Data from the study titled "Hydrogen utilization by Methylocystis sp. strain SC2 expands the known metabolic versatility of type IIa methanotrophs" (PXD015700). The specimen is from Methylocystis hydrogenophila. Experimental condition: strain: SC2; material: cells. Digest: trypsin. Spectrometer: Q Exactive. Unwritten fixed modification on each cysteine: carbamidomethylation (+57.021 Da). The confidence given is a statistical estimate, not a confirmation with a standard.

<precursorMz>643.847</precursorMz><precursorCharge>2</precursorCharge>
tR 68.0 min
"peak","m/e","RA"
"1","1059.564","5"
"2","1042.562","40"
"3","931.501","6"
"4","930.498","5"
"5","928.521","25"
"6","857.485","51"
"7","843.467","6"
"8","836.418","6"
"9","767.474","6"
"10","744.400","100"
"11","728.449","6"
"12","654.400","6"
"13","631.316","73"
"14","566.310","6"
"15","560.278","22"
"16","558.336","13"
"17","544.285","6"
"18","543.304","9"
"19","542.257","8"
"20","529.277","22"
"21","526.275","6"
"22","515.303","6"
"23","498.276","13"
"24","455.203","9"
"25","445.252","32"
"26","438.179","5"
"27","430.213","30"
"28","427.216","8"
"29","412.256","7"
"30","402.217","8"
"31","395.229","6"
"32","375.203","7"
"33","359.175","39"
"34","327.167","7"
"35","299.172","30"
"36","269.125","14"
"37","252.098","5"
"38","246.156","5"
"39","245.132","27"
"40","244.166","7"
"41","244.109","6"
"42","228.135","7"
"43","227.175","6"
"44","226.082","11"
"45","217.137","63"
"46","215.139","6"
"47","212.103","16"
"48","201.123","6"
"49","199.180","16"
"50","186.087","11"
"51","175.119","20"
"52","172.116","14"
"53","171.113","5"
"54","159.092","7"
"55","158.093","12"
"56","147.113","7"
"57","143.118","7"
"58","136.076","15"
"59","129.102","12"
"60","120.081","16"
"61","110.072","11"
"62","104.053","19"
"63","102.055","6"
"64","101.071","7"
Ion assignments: 744.400: y7; 631.316: y6; 217.137: a2; 857.485: y8; 1042.562: y10; 359.175: b3; 445.252: y4; 430.213: b4; 299.172: int(LNA); 245.132: b2; 928.521: y9; 560.278: y5; 175.119: y1; 104.053: imm(M); 199.180: int(LI-CO); 158.093: y1-NH3; 186.087: int(NA); 402.217: a4; 412.256: int(LNAL); 228.135: int(LN); 101.071: imm(Q); 227.175: int(LI); 246.156: y2
Match: MLNALIADAQAR
Estimated confidence: 99%
Close rivals: n/a
PTMs: none
Chemical formula: C54H95N17O17S
Explained intensity: 65%
Cleavages seen: 9 of 11
Protein: Uncharacterized protein (EHO51_03495, A0A3G8M3I9)
Precursor neutral mass: 1285.679 Da